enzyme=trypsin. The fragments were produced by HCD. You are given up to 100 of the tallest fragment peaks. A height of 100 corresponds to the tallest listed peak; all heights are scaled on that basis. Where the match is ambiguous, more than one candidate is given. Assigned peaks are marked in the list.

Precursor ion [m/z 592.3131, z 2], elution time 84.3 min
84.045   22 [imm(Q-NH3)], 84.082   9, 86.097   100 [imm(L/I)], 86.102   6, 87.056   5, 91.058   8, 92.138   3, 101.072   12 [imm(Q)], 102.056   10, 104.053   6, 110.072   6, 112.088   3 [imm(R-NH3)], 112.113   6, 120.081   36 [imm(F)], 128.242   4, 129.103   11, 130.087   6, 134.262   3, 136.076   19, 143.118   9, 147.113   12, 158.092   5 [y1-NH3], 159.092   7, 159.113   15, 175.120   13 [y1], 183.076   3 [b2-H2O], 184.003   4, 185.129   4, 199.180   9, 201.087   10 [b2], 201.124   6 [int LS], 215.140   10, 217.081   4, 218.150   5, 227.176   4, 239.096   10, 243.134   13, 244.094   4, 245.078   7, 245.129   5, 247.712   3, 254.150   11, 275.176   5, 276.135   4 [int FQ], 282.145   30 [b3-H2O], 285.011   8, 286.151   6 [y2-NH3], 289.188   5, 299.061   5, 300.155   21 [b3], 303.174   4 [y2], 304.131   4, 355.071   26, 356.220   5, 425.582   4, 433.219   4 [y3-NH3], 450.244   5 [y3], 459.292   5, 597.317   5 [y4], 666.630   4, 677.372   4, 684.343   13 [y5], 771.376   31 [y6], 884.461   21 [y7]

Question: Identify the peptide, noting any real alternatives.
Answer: (ac)-ASVLSSFFQR [99%]